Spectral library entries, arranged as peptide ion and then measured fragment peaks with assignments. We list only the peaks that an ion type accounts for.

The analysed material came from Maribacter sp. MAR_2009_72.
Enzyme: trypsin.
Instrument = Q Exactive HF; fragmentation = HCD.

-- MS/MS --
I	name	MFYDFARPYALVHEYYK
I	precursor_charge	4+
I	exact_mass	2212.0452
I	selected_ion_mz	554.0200
#,mass/charge,relative abundance,Annotation
1,251.123,1000,a2
2,886.441,823,y14++
3,829.426,524,y13++ 13C
4,828.928,388,y13++
5,739.341,367,y5
6,473.241,320,y3
7,967.979,272,y15++
8,838.404,216,y6
9,370.174,187,y5++
10,602.281,186,y4
11,755.401,154,y12++
12,310.177,152,y2
Match confidence: secure, 99%

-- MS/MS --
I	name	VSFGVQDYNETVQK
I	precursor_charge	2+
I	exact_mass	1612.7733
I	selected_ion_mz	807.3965
#,mass/charge,relative abundance,Annotation
1,120.081,1000,imm(F)
2,129.102,773,y1-H2O
3,1124.514,675,y9
4,147.112,615,y1
5,996.457,602,y8
6,1107.494,467,y9-NH3
7,391.200,417,b4
8,1280.619,379,y11
9,881.435,349,y7
10,718.378,295,y6
11,292.129,247,internal SFG
12,130.086,228,y1-NH3
13,275.173,227,y2
14,363.202,221,a4
15,258.146,220,y2-NH3
16,187.108,220,b2
17,169.097,217,b2-H2O
18,373.188,191,b4-H2O
19,257.161,167,y2-H2O
20,475.293,163,y4
21,316.166,157,b3-H2O
22,1223.584,154,y10
23,159.113,131,a2
Match confidence: secure, 99%

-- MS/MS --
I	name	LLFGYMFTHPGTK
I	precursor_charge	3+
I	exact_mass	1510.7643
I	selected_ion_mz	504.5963
#,mass/charge,relative abundance,Annotation
1,120.081,1000,imm(F)
2,199.181,893,a2
3,136.076,743,imm(Y)
4,402.234,624,y4
5,233.165,609,internal LF-CO
6,787.408,488,y7
7,918.451,306,y8
8,368.162,259,internal FGY
9,227.175,255,b2
10,261.160,209,internal LF
11,640.341,175,y6
12,193.097,162,internal GY-CO
13,129.103,140,y1-H2O
14,1138.540,139,y10
15,147.113,137,y1
16,205.097,129,internal FG
17,539.293,99,y5
18,130.086,86,y1-NH3
19,177.103,83,internal FG-CO
20,110.072,79,imm(H)
21,221.093,77,internal GY
22,384.225,72,y4-H2O
23,569.774,72,y10++
24,521.285,61,y5-H2O
25,1081.513,55,y9
26,769.399,53,y7-H2O
27,541.260,49,y9++
28,305.182,48,y3
29,352.133,48,internal GYM
30,459.730,48,y8++
31,235.119,46,internal HP
32,318.180,42,internal LFG
33,386.183,38,internal FTH
34,517.224,36,internal MFTH
35,643.307,36,y11++
36,900.432,32,y8-H2O
37,256.130,32,internal PGT
Match confidence: secure, 99%

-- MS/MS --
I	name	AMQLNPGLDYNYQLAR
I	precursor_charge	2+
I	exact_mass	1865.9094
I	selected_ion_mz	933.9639
#,mass/charge,relative abundance,Annotation
1,1309.654,1000,y11
2,331.143,258,b3
3,1423.699,211,y12
4,927.466,156,y7
5,242.150,145,internal QL
6,1042.497,141,y8
7,655.329,105,b6
8,1212.601,98,y10
9,203.085,89,b2
10,313.186,86,internal QLA
11,1536.778,78,y13
12,175.090,71,a2
13,444.228,61,b4
14,175.119,55,y1
15,260.107,42,internal MQ
16,214.157,33,internal QL-CO
17,212.104,32,internal NP
18,228.135,30,internal LN
19,1406.680,29,y12-NH3
20,373.192,27,internal MQL
21,136.076,26,imm(Y)
22,764.409,25,y6
23,558.265,25,b5
Match confidence: secure, 99%